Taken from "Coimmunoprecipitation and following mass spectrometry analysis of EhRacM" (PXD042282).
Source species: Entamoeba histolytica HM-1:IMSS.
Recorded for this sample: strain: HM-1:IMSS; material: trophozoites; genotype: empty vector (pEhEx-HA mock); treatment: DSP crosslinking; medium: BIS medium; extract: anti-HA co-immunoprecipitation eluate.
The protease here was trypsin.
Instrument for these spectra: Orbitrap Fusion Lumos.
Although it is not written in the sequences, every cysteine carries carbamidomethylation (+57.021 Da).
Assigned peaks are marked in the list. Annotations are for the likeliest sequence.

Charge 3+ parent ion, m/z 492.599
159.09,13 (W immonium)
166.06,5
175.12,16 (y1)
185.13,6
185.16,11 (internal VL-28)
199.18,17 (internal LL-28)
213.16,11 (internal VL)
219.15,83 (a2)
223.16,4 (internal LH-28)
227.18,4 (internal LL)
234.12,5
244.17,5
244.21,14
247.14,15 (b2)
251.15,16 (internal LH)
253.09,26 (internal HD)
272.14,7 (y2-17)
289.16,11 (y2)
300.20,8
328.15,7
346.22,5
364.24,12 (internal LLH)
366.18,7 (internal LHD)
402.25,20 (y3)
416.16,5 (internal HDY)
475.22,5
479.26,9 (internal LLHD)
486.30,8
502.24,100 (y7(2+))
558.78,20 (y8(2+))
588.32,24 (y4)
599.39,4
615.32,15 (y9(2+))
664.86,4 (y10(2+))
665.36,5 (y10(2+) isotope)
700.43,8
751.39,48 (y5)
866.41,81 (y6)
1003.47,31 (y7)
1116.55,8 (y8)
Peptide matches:
- FVLLHDYWLNR (very high)
Molecular formula: C72H102N18O16 | Theoretical neutral mass: 1474.7721 Da | Share of listed intensity explained: 89% | Cleavages seen: 10 of 10 | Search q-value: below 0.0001 | Protein match: Glycerophosphoryl diester phosphodiesterase, putative (EHI_068320, C4LU25) | Protein positions: 89-99 | Species: Entamoeba histolytica | Precursor neutral mass: 1474.775 Da | Order not fixed by the main ion series: none